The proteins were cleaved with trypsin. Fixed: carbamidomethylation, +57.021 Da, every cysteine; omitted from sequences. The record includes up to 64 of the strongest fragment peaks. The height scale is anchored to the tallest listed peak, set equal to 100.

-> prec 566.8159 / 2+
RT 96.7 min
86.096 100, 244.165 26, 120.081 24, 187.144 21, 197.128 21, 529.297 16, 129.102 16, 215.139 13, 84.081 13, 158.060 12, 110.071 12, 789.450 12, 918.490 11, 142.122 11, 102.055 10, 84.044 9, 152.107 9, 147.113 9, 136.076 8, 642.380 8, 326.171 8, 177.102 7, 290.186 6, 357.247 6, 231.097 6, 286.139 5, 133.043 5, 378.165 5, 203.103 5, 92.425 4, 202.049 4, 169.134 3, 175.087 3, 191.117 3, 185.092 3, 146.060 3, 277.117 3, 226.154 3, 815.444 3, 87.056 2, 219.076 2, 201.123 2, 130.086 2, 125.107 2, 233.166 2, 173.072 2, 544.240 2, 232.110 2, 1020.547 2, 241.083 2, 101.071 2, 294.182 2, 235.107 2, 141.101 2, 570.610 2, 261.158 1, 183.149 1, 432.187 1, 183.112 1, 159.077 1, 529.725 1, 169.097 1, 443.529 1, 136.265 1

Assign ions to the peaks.
147.113 y1, 244.165 y2, 357.247 y3, 529.297 y5, 642.380 y6, 789.450 y7, 918.490 y8, 215.139 b2, 129.102 y1-H2O, 130.086 y1-NH3, 226.154 y2-H2O, 197.128 b2-H2O, 326.171 b3-H2O, 187.144 a2, 203.103 internal TE-CO, 231.097 internal TE, 233.166 internal FL-CO, 261.158 internal FL, 277.117 internal EF, 286.139 internal LGD, 378.165 internal TEF, 84.044 imm. E-H2O, 84.081 imm. K-NH3, 86.096 imm. L/I, 102.055 imm. E, 120.081 imm. F

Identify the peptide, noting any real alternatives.
LTEFLGDLPK (confidence 99%)

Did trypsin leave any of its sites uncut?
Zero missed sites.